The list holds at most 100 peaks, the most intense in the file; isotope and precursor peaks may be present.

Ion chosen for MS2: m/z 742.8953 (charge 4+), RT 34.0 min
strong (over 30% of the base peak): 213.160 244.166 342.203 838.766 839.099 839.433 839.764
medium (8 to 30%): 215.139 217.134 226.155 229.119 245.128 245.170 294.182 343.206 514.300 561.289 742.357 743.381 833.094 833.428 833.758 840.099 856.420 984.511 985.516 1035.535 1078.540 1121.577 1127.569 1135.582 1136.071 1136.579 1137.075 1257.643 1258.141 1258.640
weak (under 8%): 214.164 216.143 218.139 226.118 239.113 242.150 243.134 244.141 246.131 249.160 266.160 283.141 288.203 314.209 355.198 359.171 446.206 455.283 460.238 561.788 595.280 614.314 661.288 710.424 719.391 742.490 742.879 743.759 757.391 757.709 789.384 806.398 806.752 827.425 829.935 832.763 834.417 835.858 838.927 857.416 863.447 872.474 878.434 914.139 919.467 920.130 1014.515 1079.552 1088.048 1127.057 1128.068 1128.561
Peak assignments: 213.16 b2; 214.16 b2 iso1; 215.14 EI-CO internal; 216.14 EI-CO internal iso1; 217.13 PF-CO internal; 218.14 PF-CO internal iso1; 226.16 y2-H2O; 229.12 VE internal; 242.15 QL internal; 243.13 EI internal; 244.17 y2; 245.13 PF internal; 245.17 y2 iso1; 246.13 PF internal iso1; 266.16 HK internal; 283.14 PNA internal; 314.21 a3; 342.20 b3; 343.21 b3 iso1; 355.20 y3-H2O; 359.17 PFN internal; 446.21 PFNS internal; 455.28 b4; 460.24 y4; 561.29 y10^2; 561.79 y10^2 iso1; 757.39 y20^3; 806.40 y21^3; 838.77 y22^3; 839.10 y22^3 iso1; 839.43 y22^3 iso2; 839.76 y22^3 iso3; 856.42 y8; 857.42 y8 iso1; 863.45 y15^2; 919.47 y24^3; 984.51 y9; 985.52 y9 iso1; 1078.54 y19^2; 1121.58 y10; 1127.06 y20-NH3^2; 1135.58 y20^2; 1257.64 y22^2; 1258.14 y22^2 iso1; 1258.64 y22^2 iso2
Peptide: IVEIPFNSTNKYQLSIHKNPNASEPK - 90%
Monoisotopic mass: 2967.5454 Da
Precursor error: +2.2 ppm
Share of listed intensity explained: 70%
Cleavages seen: 12 of 25
Taxon: Mus musculus
Observed mass: 2967.552 Da
Order not shown by the fragments: I1-V2, S8-K11, Y12-I16, N19-A22, S23-E24, P25-K26

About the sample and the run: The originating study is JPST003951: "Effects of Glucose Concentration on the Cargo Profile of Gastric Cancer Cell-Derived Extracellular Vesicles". The sample originates from Mus musculus. Recorded for this sample: strain: GAN-KP gastric cancer cells; material: extracellular vesicles from conditioned medium. Protein digestion was performed with trypsin. The instrument used was Q Exactive.